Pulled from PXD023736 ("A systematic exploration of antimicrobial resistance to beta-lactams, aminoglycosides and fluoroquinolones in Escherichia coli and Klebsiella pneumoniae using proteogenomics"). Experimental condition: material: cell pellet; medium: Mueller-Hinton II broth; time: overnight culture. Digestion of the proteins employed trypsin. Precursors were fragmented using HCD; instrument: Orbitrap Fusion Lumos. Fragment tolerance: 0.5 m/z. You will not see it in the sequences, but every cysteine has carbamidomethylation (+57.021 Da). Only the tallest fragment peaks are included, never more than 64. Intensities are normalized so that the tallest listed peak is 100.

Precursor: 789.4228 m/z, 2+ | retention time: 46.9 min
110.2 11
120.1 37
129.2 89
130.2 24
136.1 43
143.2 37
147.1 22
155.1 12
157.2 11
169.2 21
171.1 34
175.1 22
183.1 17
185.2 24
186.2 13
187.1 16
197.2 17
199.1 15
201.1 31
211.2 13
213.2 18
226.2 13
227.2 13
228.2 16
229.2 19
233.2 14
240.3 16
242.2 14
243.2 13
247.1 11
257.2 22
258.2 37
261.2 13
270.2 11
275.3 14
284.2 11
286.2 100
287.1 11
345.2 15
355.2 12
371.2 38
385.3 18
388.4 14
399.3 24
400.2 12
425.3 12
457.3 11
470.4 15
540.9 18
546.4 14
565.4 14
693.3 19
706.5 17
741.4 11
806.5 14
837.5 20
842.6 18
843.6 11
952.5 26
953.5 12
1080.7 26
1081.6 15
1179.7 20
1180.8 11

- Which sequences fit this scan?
  GIDIVKDMGGGFLQK (almost certain)

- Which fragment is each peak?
  120.1 Imm-F, 129.2 y1-H2O, 143.2 a2, 147.1 y1, 171.1 b2, 257.2 y2-H2O, 258.2 a3, 275.3 y2, 286.2 b3, 388.4 y3, 399.3 b4, 470.4 a5, 540.9 y10++, 706.5 y7, 741.4 b7, 837.5 y8, 952.5 y9, 953.5 y9 iso1, 1080.7 y10, 1081.6 y10 iso1, 1179.7 y11, 1180.8 y11 iso1

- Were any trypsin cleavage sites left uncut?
  1 missed: after K6.

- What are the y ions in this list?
  y1, y2, y3, y7, y8, y9, y10 and y11.

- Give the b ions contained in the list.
  b2, b3, b4 and b7.

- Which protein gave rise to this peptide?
  PTS system mannose-specific EIID component (manZ, P69807), residues 173 to 187.